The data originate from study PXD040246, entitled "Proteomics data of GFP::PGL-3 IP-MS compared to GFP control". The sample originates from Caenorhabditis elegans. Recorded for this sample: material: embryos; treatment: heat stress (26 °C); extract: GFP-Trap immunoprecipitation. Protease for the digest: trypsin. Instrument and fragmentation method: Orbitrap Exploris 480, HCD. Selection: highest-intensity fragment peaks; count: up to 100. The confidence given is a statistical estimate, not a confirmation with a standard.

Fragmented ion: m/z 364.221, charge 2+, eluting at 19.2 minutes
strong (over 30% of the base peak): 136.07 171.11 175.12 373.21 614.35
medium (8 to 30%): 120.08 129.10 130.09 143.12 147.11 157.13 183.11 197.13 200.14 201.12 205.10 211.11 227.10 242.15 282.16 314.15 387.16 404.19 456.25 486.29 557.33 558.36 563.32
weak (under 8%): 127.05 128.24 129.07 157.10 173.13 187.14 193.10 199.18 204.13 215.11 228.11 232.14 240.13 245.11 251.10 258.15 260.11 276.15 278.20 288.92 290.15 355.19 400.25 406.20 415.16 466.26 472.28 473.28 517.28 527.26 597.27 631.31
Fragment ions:
y3	373.21
y6	614.35
b2	171.11
y1-H2O	129.10
y1	147.11
a2	143.12
y1-NH3	130.09
b3	242.15
y5	557.33
internal-PE	227.10
y4	486.29
b6-H2O	563.32
y3-H2O	355.19
y2	276.15
internal-GA	129.07
y2-H2O	258.15
Call: LGALPEK
Reliability: 99%
Chemical formula: C33H58N8O10
Monoisotopic mass: 726.4276 Da
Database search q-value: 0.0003
Protein: DNA-directed RNA polymerase subunit (rpoa-1, G5ED21)
Position in protein: 1184-1190
Taxon: Caenorhabditis elegans